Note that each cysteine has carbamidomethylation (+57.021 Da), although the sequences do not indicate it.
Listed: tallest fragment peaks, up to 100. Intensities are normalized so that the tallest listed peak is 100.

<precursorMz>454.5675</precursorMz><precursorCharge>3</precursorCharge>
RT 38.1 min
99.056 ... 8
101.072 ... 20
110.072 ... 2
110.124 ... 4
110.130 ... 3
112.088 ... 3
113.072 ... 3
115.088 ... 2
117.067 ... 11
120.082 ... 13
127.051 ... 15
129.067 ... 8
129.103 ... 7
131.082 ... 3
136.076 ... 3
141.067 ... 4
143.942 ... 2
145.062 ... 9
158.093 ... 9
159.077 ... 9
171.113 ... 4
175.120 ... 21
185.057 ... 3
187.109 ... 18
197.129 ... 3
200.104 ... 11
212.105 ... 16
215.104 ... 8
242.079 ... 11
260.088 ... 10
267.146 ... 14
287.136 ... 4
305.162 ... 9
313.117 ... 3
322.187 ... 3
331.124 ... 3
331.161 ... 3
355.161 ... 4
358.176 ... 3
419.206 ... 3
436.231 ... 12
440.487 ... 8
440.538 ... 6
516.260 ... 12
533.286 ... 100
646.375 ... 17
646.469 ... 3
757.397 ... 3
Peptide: GSDVASAQLPNFR
Confidence: 99%
PTMs: none; Formula: C58H92N18O20; Calculated monoisotopic mass: 1360.6735 Da; Precursor error: +5.2 ppm; Share of listed intensity explained: 83%; From protein: 28S rRNA (uridine-N(3))-methyltransferase (SPOUT1, Q5T280); Observed mass: 1360.681 Da
Peak annotations: y4 = 533.286; y1 = 175.120; Q immonium = 101.072; DV-CO internal = 187.109; y5 = 646.375; PN internal = 212.105; b2-H2O = 127.051; y4++ = 267.146; F immonium = 120.082; y4-NH3 = 516.260; y3 = 436.231; a2 = 117.067; b3-H2O = 242.079; AQ internal = 200.104; b3 = 260.088; b2 = 145.062; AS internal = 159.077; y2-NH3 = 305.162; y1-NH3 = 158.093; DV internal = 215.104; VA internal = 171.113; SAQ internal = 287.136; AS-H2O internal = 141.067; AS-CO internal = 131.082; R-NH3 immonium = 112.088; y3-NH3 = 419.206; y2 = 322.187; y6-NH3 = 757.397; ASAQ internal = 358.176

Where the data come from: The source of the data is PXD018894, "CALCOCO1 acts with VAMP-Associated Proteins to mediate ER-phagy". The sample originates from Homo sapiens. Sample details: strain: Flp-In T-REx HEK293; material: cell lysate; genotype: stable expression of EGFP-CALCOCO1; treatment: bait: EGFP-CALCOCO1; extract: GFP immunoprecipitate. Proteins were subjected to digestion with trypsin. Instrument: Q Exactive (fragmentation by HCD).